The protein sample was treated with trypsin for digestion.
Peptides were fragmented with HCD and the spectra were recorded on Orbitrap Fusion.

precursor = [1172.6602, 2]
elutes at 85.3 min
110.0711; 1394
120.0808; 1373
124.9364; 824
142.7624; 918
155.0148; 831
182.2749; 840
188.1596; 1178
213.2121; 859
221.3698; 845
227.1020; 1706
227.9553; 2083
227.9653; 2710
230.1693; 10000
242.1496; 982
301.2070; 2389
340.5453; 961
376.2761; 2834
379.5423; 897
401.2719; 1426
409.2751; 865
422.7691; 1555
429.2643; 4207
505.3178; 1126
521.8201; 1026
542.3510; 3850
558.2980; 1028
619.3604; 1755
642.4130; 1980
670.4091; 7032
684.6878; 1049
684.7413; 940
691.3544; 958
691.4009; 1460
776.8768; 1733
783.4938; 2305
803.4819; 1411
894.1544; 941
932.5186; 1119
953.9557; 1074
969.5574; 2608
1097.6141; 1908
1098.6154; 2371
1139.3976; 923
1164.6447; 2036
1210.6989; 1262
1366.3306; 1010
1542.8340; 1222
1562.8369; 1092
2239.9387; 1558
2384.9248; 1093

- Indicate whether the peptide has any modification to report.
  Yes, this peptide carries a TMT 6/10/11-plex tag on the N-terminus, carbamidomethylation on E6 and a TMT 6/10/11-plex tag on K16.

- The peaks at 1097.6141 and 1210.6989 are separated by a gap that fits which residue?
  Measured gap 113.0848 versus residue mass 113.0841: a match to leucine or isoleucine (L/I).

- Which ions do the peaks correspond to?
  y1 = 376.2761, y2 = 505.3178, y3 = 619.3604, y5 = 803.4819, y6 = 932.5186, b1 = 301.2070, b2 = 429.2643, b3 = 542.3510, b4 = 670.4091, b5 = 783.4938, b6 = 969.5574, b7 = 1097.6141, b8 = 1210.6989, a2 = 401.2719, a4 = 642.4130, cleaved tag = 230.1693, b7 M+1 = 1098.6154

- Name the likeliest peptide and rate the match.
  1. (+229.16)-AQLQIE(+57.02)QLTTELANEK(+229.16) (90%)

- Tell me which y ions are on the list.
  y1, y2, y3, y5 and y6.

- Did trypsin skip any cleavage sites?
  There are none.